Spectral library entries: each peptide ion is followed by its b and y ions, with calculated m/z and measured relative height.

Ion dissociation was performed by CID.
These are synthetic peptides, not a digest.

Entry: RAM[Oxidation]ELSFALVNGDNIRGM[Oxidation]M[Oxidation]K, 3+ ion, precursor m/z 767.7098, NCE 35
441.18 9 y3
461.73 4 b8²⁺
498.21 1 y4
498.73 1 y8²⁺
504.22 2 b4
518.27 2 b9²⁺
527.24 2 y9²⁺
567.80 2 b10²⁺
584.27 4 y10²⁺
617.31 2 b5
633.80 2 y11²⁺
654.31 3 y5
690.34 2 y12²⁺
704.34 8 b6
710.85 1 b13²⁺
725.86 100 y13²⁺
824.41 1 b15²⁺
851.41 4 b7
881.43 1 y7
899.45 2 y16²⁺
902.46 5 b16²⁺
922.45 14 b8
996.46 2 y8
1004.49 4 b18²⁺
1035.53 13 b9
1037.49 3 y18²⁺
1053.48 4 y9
1073.01 1 y19²⁺
1078.01 3 b19²⁺
1134.60 5 b10
1167.52 7 y10
1248.64 1 b11
1266.59 2 y11
1420.69 4 b13

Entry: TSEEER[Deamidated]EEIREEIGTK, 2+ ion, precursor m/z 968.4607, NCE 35
305.18 21 y3
318.13 1 b3
418.27 44 y4
447.17 4 b4
473.27 2 y8²⁺
537.79 1 y9²⁺
547.31 21 y5
576.21 19 b5
602.31 8 y10²⁺
676.35 16 y6
680.86 12 y11²⁺
695.31 4 b11²⁺
733.30 2 b6
745.38 12 y12²⁺
759.83 4 b12²⁺
809.90 16 y13²⁺
816.37 7 b13²⁺
832.45 49 y7
844.88 7 b14²⁺
862.34 6 b7
874.42 36 y14²⁺
895.41 9 b15²⁺
917.94 5 y15²⁺
945.54 29 y8
991.39 1 b8
1074.58 40 y9
1104.47 3 b9
1203.62 100 y10
1260.57 7 b10
1360.71 7 y11
1389.61 11 b11
1518.66 29 b12
1631.74 32 b13
1688.76 8 b14
1747.83 1 y14
1789.81 4 b15

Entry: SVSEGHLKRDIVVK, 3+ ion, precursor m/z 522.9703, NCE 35
187.11 5 b2
429.28 1 y7²⁺
458.33 2 y4
485.82 1 y8²⁺
497.78 2 b9²⁺
554.35 1 y9²⁺
555.29 2 b10²⁺
582.86 13 y10²⁺
647.39 6 y11²⁺
661.36 3 b12²⁺
690.90 100 y12²⁺
710.90 14 b13²⁺
740.44 1 y13²⁺

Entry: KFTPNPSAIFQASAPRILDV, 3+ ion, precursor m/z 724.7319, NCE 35
233.11 6 y2
276.17 2 b2
346.20 2 y3
356.72 3 y6²⁺
377.22 3 b3
435.76 1 y8²⁺
471.27 1 y9²⁺
478.76 2 b9²⁺
535.30 5 y10²⁺
552.30 7 b10²⁺
588.31 4 b5
608.84 7 y11²⁺
615.38 2 y5
616.33 19 b11²⁺
651.85 49 b12²⁺
665.38 5 y12²⁺
695.36 30 b13²⁺
700.90 2 y13²⁺
712.44 100 y6
730.88 7 b14²⁺
779.41 2 b15²⁺
783.47 18 y7
792.94 2 y15²⁺
843.44 4 b8
857.46 8 b16²⁺
870.50 30 y8
898.49 2 y17²⁺
914.00 27 b17²⁺
941.54 15 y9
956.52 9 b9
970.54 86 b18²⁺
1022.55 1 y19²⁺
1028.05 45 b19²⁺
1069.60 4 y10
1103.59 4 b10
1216.67 1 y11
1231.65 2 b11

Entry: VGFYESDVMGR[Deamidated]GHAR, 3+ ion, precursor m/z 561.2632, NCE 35
220.62 1 y4²⁺
246.16 1 y2
304.17 12 b3
327.68 2 y6²⁺
393.20 2 y7²⁺
440.24 10 y4
442.73 6 y8²⁺
467.23 6 b4
500.24 7 y9²⁺
543.76 35 y10²⁺
596.27 4 b5
597.32 1 y5
608.28 56 y11²⁺
654.34 5 y6
683.30 1 b6
689.81 100 y12²⁺
718.82 1 b13²⁺
754.34 7 b14²⁺
763.35 68 y13²⁺
785.38 2 y7
791.86 70 y14²⁺
798.33 3 b7
884.45 1 y8
897.40 2 b8

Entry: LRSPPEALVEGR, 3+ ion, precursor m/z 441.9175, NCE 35
230.63 7 y4²⁺
232.14 10 y2
270.19 1 b2
276.17 1 b5²⁺
287.17 12 y5²⁺
322.69 9 y6²⁺
340.69 7 b6²⁺
361.18 39 y3
376.21 29 b7²⁺
432.75 100 b8²⁺
435.74 10 y8²⁺
460.25 60 y4
482.28 54 b9²⁺
527.78 1 y10²⁺
546.81 9 b10²⁺
573.34 11 y5
644.37 6 y6
680.37 8 b6
751.41 17 b7
864.49 6 b8

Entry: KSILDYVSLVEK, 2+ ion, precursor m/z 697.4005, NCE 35
276.16 9 y2
329.22 10 b3
375.22 15 y3
410.23 4 b7²⁺
442.30 3 b4
488.31 10 y4
510.29 2 b9²⁺
533.29 7 y9²⁺
557.33 37 b5
575.34 23 y5
589.84 6 y10²⁺
674.41 45 y6
720.39 10 b6
819.46 11 b7
837.47 65 y7
906.49 7 b8
952.50 71 y8
1019.58 21 b9
1065.58 32 y9
1118.65 46 b10
1178.67 16 y10
1247.69 28 b11
1265.70 100 y11

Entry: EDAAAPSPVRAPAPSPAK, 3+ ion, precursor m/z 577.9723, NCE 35
369.71 3 y8²⁺
387.15 1 b4
447.76 1 y9²⁺
458.19 5 b5
545.82 6 y11²⁺
555.24 1 b6
570.32 1 y6
589.34 1 y12²⁺
637.86 100 y13²⁺
667.38 1 y7
673.38 15 y14²⁺
709.36 5 b15²⁺
744.42 4 y16²⁺

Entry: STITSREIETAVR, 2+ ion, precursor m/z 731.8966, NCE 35
274.19 3 y2
302.17 2 b3
345.22 7 y3
403.22 6 b4
446.27 85 y4
487.27 3 y8²⁺
490.25 1 b5
509.26 2 b9²⁺
530.79 7 y9²⁺
559.79 3 b10²⁺
575.31 18 y5
581.31 6 y10²⁺
595.31 3 b11²⁺
637.86 10 y11²⁺
644.84 1 b12²⁺
646.35 15 b6
688.40 41 y6
775.39 18 b7
817.44 41 y7
888.48 15 b8
973.54 7 y8
1017.52 100 b9
1060.57 2 y9
1118.57 10 b10
1161.62 5 y10
1189.61 31 b11
1288.67 51 b12

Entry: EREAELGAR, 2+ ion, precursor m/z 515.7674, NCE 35
175.12 19 y1
208.63 1 y4²⁺
243.62 2 b4²⁺
246.16 2 y2
286.15 7 b2
303.18 11 y3
393.19 4 b7²⁺
415.19 5 b3
416.26 38 y4
428.71 2 b8²⁺
451.25 100 y8²⁺
486.23 17 b4
545.30 5 y5
615.27 23 b5
616.34 13 y6
728.36 7 b6
745.38 16 y7
785.38 6 b7
856.42 15 b8

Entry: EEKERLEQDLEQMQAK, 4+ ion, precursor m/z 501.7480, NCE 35
218.15 5 y2
239.13 2 y4²⁺
303.16 23 y5²⁺
346.21 12 y3
367.68 11 y6²⁺
386.52 11 b9³⁺
424.22 31 y7²⁺
457.73 12 b7²⁺
467.23 100 b11³⁺
477.25 43 y4
481.73 5 y8²⁺
509.91 6 b12³⁺
521.76 3 b8²⁺
553.59 5 b13³⁺
579.28 64 b9²⁺
596.28 9 b14³⁺
605.31 84 y5
610.28 1 y10²⁺
619.96 13 b15³⁺
635.82 78 b10²⁺
666.83 2 y11²⁺
700.34 53 b11²⁺
734.35 26 y6
764.37 19 b12²⁺

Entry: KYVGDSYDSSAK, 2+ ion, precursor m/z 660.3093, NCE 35
218.15 2 y2
292.17 13 b2
391.23 11 b3
392.21 46 y4
448.26 3 b4
465.20 1 y9²⁺
507.24 4 y5
514.73 1 y10²⁺
551.74 2 b10²⁺
563.28 30 b5
587.26 1 b11²⁺
596.26 8 y11²⁺
670.30 2 y6
757.34 47 y7
813.38 4 b7
872.36 7 y8
928.40 46 b8
929.38 99 y9
1015.44 2 b9
1028.45 100 y10
1102.47 5 b10
1173.51 22 b11
1191.52 96 y11